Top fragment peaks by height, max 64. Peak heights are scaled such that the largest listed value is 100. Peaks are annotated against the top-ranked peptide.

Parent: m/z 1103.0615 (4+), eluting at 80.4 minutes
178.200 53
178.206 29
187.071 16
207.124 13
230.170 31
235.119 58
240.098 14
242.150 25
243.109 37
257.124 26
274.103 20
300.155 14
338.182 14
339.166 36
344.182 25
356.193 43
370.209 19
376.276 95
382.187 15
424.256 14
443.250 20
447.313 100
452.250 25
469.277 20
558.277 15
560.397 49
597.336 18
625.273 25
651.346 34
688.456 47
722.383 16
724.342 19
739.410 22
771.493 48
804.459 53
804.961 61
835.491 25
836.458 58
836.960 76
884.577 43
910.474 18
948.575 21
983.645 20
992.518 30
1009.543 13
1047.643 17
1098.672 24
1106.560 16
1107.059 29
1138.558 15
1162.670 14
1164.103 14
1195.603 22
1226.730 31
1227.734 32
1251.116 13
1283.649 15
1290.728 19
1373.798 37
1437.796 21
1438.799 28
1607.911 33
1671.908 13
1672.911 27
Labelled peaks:
- 187.071: int(GE)
- 207.124: int(PH-CO)
- 230.170: cleaved tag
- 235.119: int(PH)
- 242.150: int(LQ)
- 243.109: b2
- 257.124: int(QQ)
- 274.103: int(SGE)
- 300.155: int(GEL)
- 338.182: b3-H2O
- 339.166: b3-NH3
- 356.193: b3
- 370.209: int(LQQ)
- 376.276: y1
- 382.187: int(PHF)
- 447.313: y2
- 452.250: b4-NH3
- 469.277: b4
- 560.397: y3
- 597.336: b5
- 625.273: int(PHFQD)
- 651.346: b6-NH3
- 688.456: y4
- 722.383: b7-NH3
- 724.342: int(PHFQDV)
- 739.410: b7
- 771.493: y5-CH4SO
- 804.459: y12-CH4SO++
- 804.961: y12-CH4SO++ iso1
- 835.491: y5
- 836.458: y12++
- 836.960: y12++ iso1
- 884.577: y6-CH4SO
- 910.474: b9
- 948.575: y6
- 983.645: y7-CH4SO
- 992.518: b10-NH3
- 1009.543: b10
- 1047.643: y7
- 1098.672: y8-CH4SO
- 1106.560: y18-CH4SO++
- 1107.059: y18-CH4SO++ iso1
- 1138.558: y18++
- 1162.670: y8
- 1226.730: y9-CH4SO
- 1227.734: y9-CH4SO iso1
- 1290.728: y9
- 1373.798: y10-CH4SO
- 1437.796: y10
- 1438.799: y10 iso1
- 1607.911: y12-CH4SO
- 1671.908: y12
- 1672.911: y12 iso1
Candidate: QNLLQAAGNVGQASGELLQQIGESDTDPHFQDVLM[+15.9949]QLAK[+229.1629] (secure, 99%)
Formula: C186[13C]4H307N52[15N]O65S
Error: -0.1 ppm
Order taken from the database: Q1-N2, G8-N9, G11-I21, G22-D27, P28-H29

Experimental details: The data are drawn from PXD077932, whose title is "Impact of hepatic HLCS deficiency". The sample was obtained from Mus musculus. Sample details: run type: fraction series; material: liver; genotype: Hlcs floxed; time: 24 h fasted; tmt mix: eGFP-injected control and iCre-injected Hlcs liver knockout; fraction: 3. The protein sample was treated with trypsin for digestion. The mass spectrometer used was Orbitrap Fusion Lumos, with HCD as the fragmentation method.